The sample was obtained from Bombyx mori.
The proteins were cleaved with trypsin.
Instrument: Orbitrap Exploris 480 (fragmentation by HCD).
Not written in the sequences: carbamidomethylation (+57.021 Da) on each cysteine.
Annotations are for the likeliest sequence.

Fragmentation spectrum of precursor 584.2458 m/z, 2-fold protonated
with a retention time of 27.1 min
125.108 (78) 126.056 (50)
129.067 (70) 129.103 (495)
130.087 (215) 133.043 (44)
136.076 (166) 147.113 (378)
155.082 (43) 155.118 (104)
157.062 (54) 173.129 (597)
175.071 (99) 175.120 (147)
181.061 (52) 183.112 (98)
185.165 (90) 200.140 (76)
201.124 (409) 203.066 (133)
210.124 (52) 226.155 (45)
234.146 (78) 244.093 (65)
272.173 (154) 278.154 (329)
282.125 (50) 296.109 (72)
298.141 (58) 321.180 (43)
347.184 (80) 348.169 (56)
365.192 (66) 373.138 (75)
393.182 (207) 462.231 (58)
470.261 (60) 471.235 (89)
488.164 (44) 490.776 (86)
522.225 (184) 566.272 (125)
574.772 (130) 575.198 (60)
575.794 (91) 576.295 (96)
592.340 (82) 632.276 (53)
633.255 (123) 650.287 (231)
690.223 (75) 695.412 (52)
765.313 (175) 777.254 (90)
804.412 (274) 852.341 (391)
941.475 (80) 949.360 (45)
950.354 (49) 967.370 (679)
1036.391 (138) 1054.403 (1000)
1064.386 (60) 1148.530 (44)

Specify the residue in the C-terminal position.
That is lysine (K).

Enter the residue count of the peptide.
Length: 10 residues.

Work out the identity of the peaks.
147.113 [y1]; 278.154 [y2]; 393.182 [y3]; 522.225 [y4]; 650.287 [y5]; 765.313 [y6]; 852.341 [y7]; 967.370 [y8]; 1054.403 [y9]; 201.124 [b2]; 129.103 [y1-H2O]; 130.087 [y1-NH3]; 632.276 [y5-H2O]; 633.255 [y5-NH3]; 949.360 [y8-H2O]; 1036.391 [y9-H2O]; 183.112 [b2-H2O]; 298.141 [b3-H2O]; 173.129 [a2]; 175.071 [internal-SD-CO]; 203.066 [internal-SD]; 244.093 [internal-DQ]; 373.138 [internal-DQE]; 488.164 [internal-DQED]

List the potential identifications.
#1 LSDSDQEDMK - 99%
Further peaks fit a co-eluting peptide: QVHPDTGISSK [z=2] - 234.146 [y2]; 321.180 [y3]; 365.192 [b3]; 804.412 [y8]; 941.475 [y9]